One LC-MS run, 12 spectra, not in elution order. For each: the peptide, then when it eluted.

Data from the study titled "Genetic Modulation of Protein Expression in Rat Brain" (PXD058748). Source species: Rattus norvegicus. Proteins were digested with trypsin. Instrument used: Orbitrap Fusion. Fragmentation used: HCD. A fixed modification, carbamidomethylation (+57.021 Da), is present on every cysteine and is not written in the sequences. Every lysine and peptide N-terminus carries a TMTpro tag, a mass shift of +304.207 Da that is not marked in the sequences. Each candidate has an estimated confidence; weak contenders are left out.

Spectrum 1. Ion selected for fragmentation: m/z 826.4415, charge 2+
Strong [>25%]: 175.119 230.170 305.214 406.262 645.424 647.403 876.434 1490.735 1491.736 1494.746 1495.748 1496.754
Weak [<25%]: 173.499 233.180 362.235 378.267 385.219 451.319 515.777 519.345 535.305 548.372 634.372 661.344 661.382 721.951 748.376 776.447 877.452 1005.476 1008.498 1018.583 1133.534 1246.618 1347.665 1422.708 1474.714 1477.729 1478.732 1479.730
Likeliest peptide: TLQEQSGAMNIR (prob. 0.99)
Matched peaks:
* 175.119 = y1 +R
* 661.344 = y6
* 748.376 = y7 +S
* 876.434 = y8 +Q
* 1005.476 = y9 +E
* 1133.534 = y10 +Q
* 1246.618 = y11 +L
* 406.262 = b1 +T
* 519.345 = b2 +L
* 647.403 = b3 +Q
* 776.447 = b4 +E
* 385.219 = y3-17
* 378.267 = a1
* 305.214 = tag ion
Recorded at 36.7 min

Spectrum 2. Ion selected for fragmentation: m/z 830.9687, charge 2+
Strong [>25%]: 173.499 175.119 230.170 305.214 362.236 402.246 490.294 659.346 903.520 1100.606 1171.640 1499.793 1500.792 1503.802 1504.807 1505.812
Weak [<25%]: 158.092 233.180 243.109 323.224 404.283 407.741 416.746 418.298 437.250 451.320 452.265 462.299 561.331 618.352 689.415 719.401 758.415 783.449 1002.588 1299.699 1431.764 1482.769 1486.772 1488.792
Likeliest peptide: GQAGTLAVGAEGGLR (prob. 0.99)
Matched peaks:
* 175.119 = y1 +R
* 402.246 = y4 +GGL
* 659.346 = y7 +GAE
* 758.415 = y8 +V
* 1100.606 = y12
* 1171.640 = y13 +A
* 1299.699 = y14 +Q
* 362.236 = b1 +G
* 490.294 = b2 +Q
* 561.331 = b3 +A
* 618.352 = b4 +G
* 719.401 = b5 +T
* 903.520 = b7 +LA
* 1002.588 = b8 +V
* 158.092 = y1-17
* 462.299 = a2
* 305.214 = tag ion
Recorded at 42.9 min

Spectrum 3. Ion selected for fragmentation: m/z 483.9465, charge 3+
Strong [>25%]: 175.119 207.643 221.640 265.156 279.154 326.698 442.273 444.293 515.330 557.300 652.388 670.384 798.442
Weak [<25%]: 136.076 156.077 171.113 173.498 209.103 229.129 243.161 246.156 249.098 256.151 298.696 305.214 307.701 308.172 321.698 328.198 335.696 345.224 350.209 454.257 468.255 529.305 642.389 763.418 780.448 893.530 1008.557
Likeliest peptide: HDLQHAVVAR (prob. 0.99)
Matched peaks:
* 175.119 = y1 +R
* 246.156 = y2 +A
* 345.224 = y3 +V
* 444.293 = y4 +V
* 515.330 = y5 +A
* 652.388 = y6 +H
* 326.698 = y6^2
* 780.448 = y7 +Q
* 893.530 = y8 +L
* 1008.557 = y9 +D
* 442.273 = b1 +H
* 221.640 = b1^2
* 557.300 = b2 +D
* 279.154 = b2^2
* 670.384 = b3 +L
* 335.696 = b3^2
* 798.442 = b4 +Q
* 468.255 = b5^2 +H
* 229.129 = y2-17
* 328.198 = y3-17
* 763.418 = y7-17
* 529.305 = a2
* 642.389 = a3
* 171.113 = int. AV
* 209.103 = int. HA
* 308.172 = int. HAV
* 305.214 = tag ion
Recorded at 17.9 min

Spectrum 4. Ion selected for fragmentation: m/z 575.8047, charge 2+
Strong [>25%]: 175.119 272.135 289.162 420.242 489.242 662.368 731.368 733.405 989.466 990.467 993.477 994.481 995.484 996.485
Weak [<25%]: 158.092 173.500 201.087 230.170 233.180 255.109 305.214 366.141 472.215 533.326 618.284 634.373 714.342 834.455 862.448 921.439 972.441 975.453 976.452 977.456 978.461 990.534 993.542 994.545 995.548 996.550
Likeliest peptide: DLEAENR (prob. 0.99)
Matched peaks:
* 175.119 = y1 +R
* 289.162 = y2 +N
* 489.242 = y4 +AE
* 618.284 = y5 +E
* 731.368 = y6 +L
* 420.242 = b1 +D
* 533.326 = b2 +L
* 662.368 = b3 +E
* 733.405 = b4 +A
* 862.448 = b5 +E
* 158.092 = y1-17
* 272.135 = y2-17
* 472.215 = y4-17
* 714.342 = y6-17
* 634.373 = a3
* 834.455 = a5
* 201.087 = int. EA
* 305.214 = tag ion
Recorded at 16.9 min

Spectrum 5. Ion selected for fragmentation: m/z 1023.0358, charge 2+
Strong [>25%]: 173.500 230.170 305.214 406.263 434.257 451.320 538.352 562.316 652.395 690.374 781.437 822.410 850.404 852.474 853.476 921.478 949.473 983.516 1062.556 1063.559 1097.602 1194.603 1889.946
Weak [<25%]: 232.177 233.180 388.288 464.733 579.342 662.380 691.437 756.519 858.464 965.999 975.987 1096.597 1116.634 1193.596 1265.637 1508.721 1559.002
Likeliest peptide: EQQCVIMAENSK (prob. 0.99)
Matched peaks:
* 451.320 = y1 +K
* 538.352 = y2 +S
* 652.395 = y3 +N
* 781.437 = y4 +E
* 852.474 = y5 +A
* 983.516 = y6 +M
* 1096.597 = y7 +I
* 434.257 = b1 +E
* 562.316 = b2 +Q
* 690.374 = b3 +Q
* 850.404 = b4 +C
* 949.473 = b5 +V
* 1062.556 = b6 +I
* 1193.596 = b7 +M
* 406.263 = a1
* 662.380 = a3
* 822.410 = a4
* 921.478 = a5
* 305.214 = tag ion
* 1063.559 = b6+i
* 1194.603 = b7+i
Recorded at 43.1 min

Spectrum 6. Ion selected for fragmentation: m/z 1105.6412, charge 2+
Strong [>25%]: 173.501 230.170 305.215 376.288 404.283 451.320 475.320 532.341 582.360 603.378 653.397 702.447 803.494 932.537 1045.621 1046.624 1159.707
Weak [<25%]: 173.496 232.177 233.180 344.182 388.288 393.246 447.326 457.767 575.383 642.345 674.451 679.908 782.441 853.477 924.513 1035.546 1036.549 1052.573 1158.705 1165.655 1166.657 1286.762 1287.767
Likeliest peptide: VAGAVTELIQAAEAMK (prob. 0.99)
Matched peaks:
* 451.320 = y1 +K
* 582.360 = y2 +M
* 653.397 = y3 +A
* 782.441 = y4 +E
* 853.477 = y5 +A
* 924.513 = y6 +A
* 1052.573 = y7 +Q
* 1165.655 = y8 +I
* 404.283 = b1 +V
* 475.320 = b2 +A
* 532.341 = b3 +G
* 603.378 = b4 +A
* 702.447 = b5 +V
* 803.494 = b6 +T
* 932.537 = b7 +E
* 1045.621 = b8 +L
* 1158.705 = b9 +I
* 1286.762 = b10 +Q
* 1035.546 = y7-17
* 376.288 = a1
* 447.326 = a2
* 575.383 = a4
* 674.451 = a5
* 344.182 = int. TEL
* 305.215 = tag ion
* 1036.549 = y7-17+i
* 1046.624 = b8+i
Recorded at 103.0 min

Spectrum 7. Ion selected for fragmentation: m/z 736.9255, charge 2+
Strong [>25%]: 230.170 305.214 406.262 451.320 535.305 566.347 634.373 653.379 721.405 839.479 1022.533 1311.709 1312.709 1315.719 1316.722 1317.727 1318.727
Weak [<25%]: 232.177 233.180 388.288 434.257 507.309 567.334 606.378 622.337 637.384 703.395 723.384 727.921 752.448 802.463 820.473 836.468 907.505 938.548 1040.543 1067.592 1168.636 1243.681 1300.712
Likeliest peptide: TEVSVSDK (prob. 0.99)
Matched peaks:
* 451.320 = y1 +K
* 566.347 = y2 +D
* 653.379 = y3 +S
* 752.448 = y4 +V
* 839.479 = y5 +S
* 938.548 = y6 +V
* 1067.592 = y7 +E
* 406.262 = b1 +T
* 535.305 = b2 +E
* 634.373 = b3 +V
* 721.405 = b4 +S
* 820.473 = b5 +V
* 907.505 = b6 +S
* 1022.533 = b7 +D
* 703.395 = b4-18
* 802.463 = b5-18
* 507.309 = a2
* 606.378 = a3
* 727.921 = prec-18^2
* 305.214 = tag ion
Recorded at 29.7 min

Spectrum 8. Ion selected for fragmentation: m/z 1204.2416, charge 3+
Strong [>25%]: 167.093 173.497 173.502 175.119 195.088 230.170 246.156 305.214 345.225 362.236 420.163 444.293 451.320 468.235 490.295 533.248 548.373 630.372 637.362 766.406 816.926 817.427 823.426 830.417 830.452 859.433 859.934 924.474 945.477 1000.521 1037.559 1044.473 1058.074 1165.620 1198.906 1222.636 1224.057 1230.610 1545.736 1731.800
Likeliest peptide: GGAFEGTLQGPFGHGYGEGAGEGIDDAEWVVAR (prob. 0.99)
Matched peaks:
* 175.119 = y1 +R
* 246.156 = y2 +A
* 345.225 = y3 +V
* 444.293 = y4 +V
* 630.372 = y5 +W
* 830.452 = y7 +AE
* 945.477 = y8 +D
* 1230.610 = y11 +GID
* 1044.473 = y20^2
* 362.236 = b1 +G
* 490.295 = b3 +GA
* 637.362 = b4 +F
* 766.406 = b5 +E
* 823.426 = b6 +G
* 924.474 = b7 +T
* 1037.559 = b8 +L
* 1165.620 = b9 +Q
* 1222.636 = b10 +G
* 859.433 = b15^2
* 167.093 = int. GH-28
* 195.088 = int. GH
* 305.214 = tag ion
* 859.934 = b15^2+i
Recorded at 91.1 min

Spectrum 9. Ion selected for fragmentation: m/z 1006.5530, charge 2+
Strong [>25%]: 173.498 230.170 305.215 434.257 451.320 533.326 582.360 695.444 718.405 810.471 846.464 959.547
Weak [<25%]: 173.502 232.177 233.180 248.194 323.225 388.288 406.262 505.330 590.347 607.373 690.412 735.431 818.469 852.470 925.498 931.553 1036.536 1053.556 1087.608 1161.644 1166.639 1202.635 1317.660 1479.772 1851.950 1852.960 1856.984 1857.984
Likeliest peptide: EVGQQLQDDLMK (prob. 0.99)
Matched peaks:
* 451.320 = y1 +K
* 582.360 = y2 +M
* 695.444 = y3 +L
* 810.471 = y4 +D
* 925.498 = y5 +D
* 1053.556 = y6 +Q
* 1166.639 = y7 +L
* 1479.772 = y10 +GQQ
* 434.257 = b1 +E
* 533.326 = b2 +V
* 590.347 = b3 +G
* 718.405 = b4 +Q
* 846.464 = b5 +Q
* 959.547 = b6 +L
* 1087.608 = b7 +Q
* 1202.635 = b8 +D
* 1317.660 = b9 +D
* 1036.536 = y6-17
* 406.262 = a1
* 505.330 = a2
* 690.412 = a4
* 818.469 = a5
* 931.553 = a6
* 305.215 = tag ion
Recorded at 72.9 min

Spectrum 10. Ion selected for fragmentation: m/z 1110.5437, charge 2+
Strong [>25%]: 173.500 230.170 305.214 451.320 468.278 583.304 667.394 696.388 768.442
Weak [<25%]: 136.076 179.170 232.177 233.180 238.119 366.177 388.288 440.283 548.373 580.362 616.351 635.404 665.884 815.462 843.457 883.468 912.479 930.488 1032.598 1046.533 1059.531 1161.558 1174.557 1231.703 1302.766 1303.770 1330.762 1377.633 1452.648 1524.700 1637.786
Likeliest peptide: YDLFSEDYDTSEK (prob. 0.99)
Matched peaks:
* 451.320 = y1 +K
* 580.362 = y2 +E
* 667.394 = y3 +S
* 768.442 = y4 +T
* 883.468 = y5 +D
* 1046.533 = y6 +Y
* 1161.558 = y7 +D
* 1377.633 = y9 +SE
* 1524.700 = y10 +F
* 1637.786 = y11 +L
* 468.278 = b1 +Y
* 583.304 = b2 +D
* 696.388 = b3 +L
* 843.457 = b4 +F
* 930.488 = b5 +S
* 1059.531 = b6 +E
* 1174.557 = b7 +D
* 1452.648 = b9 +YD
* 912.479 = b5-18
* 440.283 = a1
* 815.462 = a4
* 136.076 = Imm-Y
* 305.214 = tag ion
Recorded at 75.3 min

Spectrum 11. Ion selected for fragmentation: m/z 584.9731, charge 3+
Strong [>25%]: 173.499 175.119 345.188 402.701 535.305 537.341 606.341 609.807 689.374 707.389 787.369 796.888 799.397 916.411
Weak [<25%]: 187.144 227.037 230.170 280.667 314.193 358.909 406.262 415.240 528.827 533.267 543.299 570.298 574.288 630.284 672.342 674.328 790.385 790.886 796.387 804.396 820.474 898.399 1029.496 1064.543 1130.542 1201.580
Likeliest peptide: TEATLEDEQTRR (prob. 0.99)
Matched peaks:
* 175.119 = y1 +R
* 280.667 = y4^2 +QTR
* 689.374 = y5 +E
* 345.188 = y5^2
* 804.396 = y6 +D
* 402.701 = y6^2
* 574.288 = y9^2 +TLE
* 609.807 = y10^2 +A
* 674.328 = y11^2 +E
* 406.262 = b1 +T
* 535.305 = b2 +E
* 606.341 = b3 +A
* 707.389 = b4 +T
* 820.474 = b5 +L
* 1064.543 = b7 +ED
* 314.193 = y2-17
* 415.240 = y3-17
* 543.299 = y4-17
* 672.342 = y5-17
* 787.369 = y6-17
* 916.411 = y7-17
* 1029.496 = y8-17
* 1130.542 = y9-17
* 1201.580 = y10-17
Recorded at 19.4 min

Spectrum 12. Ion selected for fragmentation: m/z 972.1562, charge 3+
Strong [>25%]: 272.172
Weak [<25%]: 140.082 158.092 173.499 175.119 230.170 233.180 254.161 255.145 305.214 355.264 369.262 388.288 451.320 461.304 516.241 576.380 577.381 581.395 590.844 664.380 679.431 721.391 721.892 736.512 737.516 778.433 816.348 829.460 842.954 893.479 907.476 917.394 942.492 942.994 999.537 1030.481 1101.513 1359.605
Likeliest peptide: KPSSGDFDLEEALTGGADEDPR (prob. 0.99)
Matched peaks:
* 175.119 = y1 +R
* 272.172 = y2 +P
* 516.241 = y4 +ED
* 816.348 = y8
* 917.394 = y9 +T
* 1030.481 = y10 +L
* 1101.513 = y11 +A
* 1359.605 = y13 +EE
* 737.516 = b1 +K
* 369.262 = b1^2
* 461.304 = b3^2 +PS
* 590.844 = b6^2 +SGD
* 664.380 = b7^2 +F
* 721.892 = b8^2 +D
* 778.433 = b9^2 +L
* 842.954 = b10^2 +E
* 907.476 = b11^2 +E
* 942.994 = b12^2 +A
* 999.537 = b13^2 +L
* 158.092 = y1-17
* 254.161 = y2-18
* 255.145 = y2-17
* 305.214 = tag ion
Recorded at 80.7 min